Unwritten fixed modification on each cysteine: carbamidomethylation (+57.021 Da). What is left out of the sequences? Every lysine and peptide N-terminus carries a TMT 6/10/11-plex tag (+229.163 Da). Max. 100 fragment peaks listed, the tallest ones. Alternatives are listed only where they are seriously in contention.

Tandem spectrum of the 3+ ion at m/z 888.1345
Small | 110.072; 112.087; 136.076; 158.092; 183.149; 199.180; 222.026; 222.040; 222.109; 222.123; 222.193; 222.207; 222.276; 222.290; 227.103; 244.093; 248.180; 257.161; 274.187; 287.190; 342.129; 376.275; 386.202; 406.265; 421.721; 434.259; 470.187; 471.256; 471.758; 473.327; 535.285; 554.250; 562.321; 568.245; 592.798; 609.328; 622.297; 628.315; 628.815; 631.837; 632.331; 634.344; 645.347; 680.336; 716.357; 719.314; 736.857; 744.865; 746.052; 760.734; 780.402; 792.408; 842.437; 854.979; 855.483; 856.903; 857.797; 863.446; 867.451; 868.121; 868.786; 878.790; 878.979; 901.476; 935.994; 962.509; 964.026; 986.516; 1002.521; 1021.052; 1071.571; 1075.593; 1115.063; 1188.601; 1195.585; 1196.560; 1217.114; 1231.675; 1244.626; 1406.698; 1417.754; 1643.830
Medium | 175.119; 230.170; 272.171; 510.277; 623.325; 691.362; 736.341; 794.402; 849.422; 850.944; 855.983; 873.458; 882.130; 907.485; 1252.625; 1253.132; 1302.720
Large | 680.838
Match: GFQETARPEDAGVIILNTCSVR
Posterior probability: 0.99
Close rivals: none
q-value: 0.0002
Source protein: tRNA-2-methylthio-N(6)-dimethylallyladenosine synthase (miaB, A0A6P1ZK06)
Species: Oceanidesulfovibrio marinus
Neutral mass: 2661.382 Da
Order not shown by the fragments: P8-E9, C19-S20
Assignments: 112.087 -> Imm-R-NH3, 158.092 -> y1-NH3+, 175.119 -> y1+, 227.103 -> int. PE, 230.170 -> cleaved tag, 244.093 -> int. DAG, 257.161 -> y2-NH3+, 274.187 -> y2+, 287.190 -> b1+, 342.129 -> int. PED, 406.265 -> a2+, 434.259 -> b2+, 470.187 -> int. PEDAG, 510.277 -> b7++, 562.321 -> b3+, 622.297 -> y5+, 623.325 -> b9++, 680.838 -> b10++, 691.362 -> b4+, 716.357 -> b11++, 719.314 -> y6-NH3+, 736.341 -> y6+, 744.865 -> b12++, 792.408 -> b5+, 794.402 -> b13++, 842.437 -> b14-NH3++, 849.422 -> y7+, 850.944 -> b14++, 863.446 -> b6+, 882.130 -> precursor-H2O+++, 907.485 -> b15++, 935.994 -> y17++, 962.509 -> y8+, 964.026 -> b16++, 986.516 -> y18++, 1002.521 -> b7-NH3+, 1021.052 -> b17++, 1071.571 -> b18++, 1075.593 -> y9+, 1115.063 -> y20++, 1188.601 -> y21++, 1231.675 -> y11+, 1302.720 -> y12+, 1417.754 -> y13+, 1643.830 -> y15+

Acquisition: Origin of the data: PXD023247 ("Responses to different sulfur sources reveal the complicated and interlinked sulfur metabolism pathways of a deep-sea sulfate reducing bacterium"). Origin (species): Oceanidesulfovibrio marinus. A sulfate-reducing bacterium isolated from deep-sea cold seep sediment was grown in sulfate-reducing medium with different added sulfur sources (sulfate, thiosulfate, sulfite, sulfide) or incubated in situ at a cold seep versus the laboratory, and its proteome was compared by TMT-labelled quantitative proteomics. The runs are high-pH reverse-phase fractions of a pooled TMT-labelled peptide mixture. Recorded for this sample: run type: fraction series; strain: CS1; material: cells. Proteins were cut into peptides with trypsin. These are HCD spectra acquired on Q Exactive Plus.